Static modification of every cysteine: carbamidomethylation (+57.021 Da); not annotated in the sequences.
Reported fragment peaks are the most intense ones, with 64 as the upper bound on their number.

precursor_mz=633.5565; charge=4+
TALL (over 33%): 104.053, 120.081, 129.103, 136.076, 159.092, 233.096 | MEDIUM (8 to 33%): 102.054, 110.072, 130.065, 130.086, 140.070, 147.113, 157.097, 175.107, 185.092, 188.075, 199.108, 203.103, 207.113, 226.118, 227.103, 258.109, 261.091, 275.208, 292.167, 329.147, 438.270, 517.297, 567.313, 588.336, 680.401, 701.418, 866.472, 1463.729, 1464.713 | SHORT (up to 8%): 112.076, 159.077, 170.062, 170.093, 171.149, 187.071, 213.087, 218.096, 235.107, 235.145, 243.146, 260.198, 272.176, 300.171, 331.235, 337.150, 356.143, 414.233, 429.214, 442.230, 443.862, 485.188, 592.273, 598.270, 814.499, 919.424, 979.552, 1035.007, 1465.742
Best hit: METTSFENKPEEELWLEYKK, firm, 99%
PTMs: none
Molecular formula: C114H171N25O38S
Precursor error: +1.2 ppm
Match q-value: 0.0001
Protein match: RNA polymerase sigma factor WhiG (whiG, A0A0B7GXP6)
Residues: 1-20
Precursor neutral mass: 2530.197 Da
Order taken from the database: M1-E2, S5-K9, P10-E13
Fragment annotation:
- 102.054: Imm-E
- 104.053: Imm-M
- 120.081: Imm-F
- 129.103: y1-H2O
- 130.086: y1-NH3
- 136.076: Imm-Y
- 147.113: y1
- 159.092: Imm-W
- 175.107: internal TT-CO
- 185.092: internal TT-H2O
- 199.108: internal PE-CO
- 203.103: internal TT
- 207.113: internal SF-CO
- 227.103: internal PE
- 233.096: a2
- 235.107: internal SF
- 243.146: internal NK
- 261.091: b2
- 272.176: internal LW-CO
- 275.208: y2
- 292.167: internal YK
- 300.171: internal LW
- 356.143: internal PEE
- 429.214: internal ELW
- 438.270: y3
- 485.188: internal PEEE
- 567.313: y4
- 598.270: internal PEEEL
- 680.401: y5
- 866.472: y6
- 979.552: y7
- 1035.007: y16^2+
- 1463.729: y11
Apparently also in the isolation window: ADKNYPTEYLIAGEAIK, charge 3, m/z 632.66; its peaks: b2 187.071, y2 260.198, y3 331.235, y5 517.297, y6 588.336, b5 592.273, y7 701.418, y8 814.499

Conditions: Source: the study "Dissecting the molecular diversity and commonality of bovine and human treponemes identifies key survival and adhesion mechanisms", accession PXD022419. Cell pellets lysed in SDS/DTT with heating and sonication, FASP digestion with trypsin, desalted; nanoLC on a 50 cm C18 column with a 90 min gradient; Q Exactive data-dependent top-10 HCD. Recorded for this sample: material: cell pellet. enzyme=trypsin. These spectra were measured on Q Exactive.